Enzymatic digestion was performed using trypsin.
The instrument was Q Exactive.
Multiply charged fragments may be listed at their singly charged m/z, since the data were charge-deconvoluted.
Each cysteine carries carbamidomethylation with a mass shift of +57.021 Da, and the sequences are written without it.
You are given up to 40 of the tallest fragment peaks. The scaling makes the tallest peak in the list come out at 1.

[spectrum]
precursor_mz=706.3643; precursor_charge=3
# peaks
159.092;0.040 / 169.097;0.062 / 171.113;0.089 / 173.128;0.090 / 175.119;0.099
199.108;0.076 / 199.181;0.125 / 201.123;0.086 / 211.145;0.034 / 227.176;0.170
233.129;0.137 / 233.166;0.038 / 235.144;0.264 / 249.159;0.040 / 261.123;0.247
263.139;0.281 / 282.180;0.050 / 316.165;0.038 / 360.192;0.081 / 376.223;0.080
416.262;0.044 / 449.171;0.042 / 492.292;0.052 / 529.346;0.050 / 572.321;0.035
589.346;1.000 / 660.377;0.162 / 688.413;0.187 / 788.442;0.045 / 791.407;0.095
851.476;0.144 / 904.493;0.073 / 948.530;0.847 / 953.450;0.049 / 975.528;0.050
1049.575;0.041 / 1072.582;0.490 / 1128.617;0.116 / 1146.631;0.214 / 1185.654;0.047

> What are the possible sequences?
VYLFSEMTPTPYVPFAVR
Conf.: 0.99
Runners-up: none

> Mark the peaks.
int AV (171.113); y1 (175.119); int TP (199.108); int PY-28 (233.129); a2 (235.144); int PY (261.123); b2 (263.139); int PFA (316.165); int PYV (360.192); b3 (376.223); int SEMT (449.171); y4 (492.292); y5-17 (572.321); y5 (589.346); y6 (688.413); y7 (851.476); y8 (948.530); b8-18 (953.450); y9 (1049.575); y10-18 (1128.617); y10 (1146.631)

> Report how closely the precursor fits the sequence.
The expected m/z is 706.3641, making the error +0.3 ppm.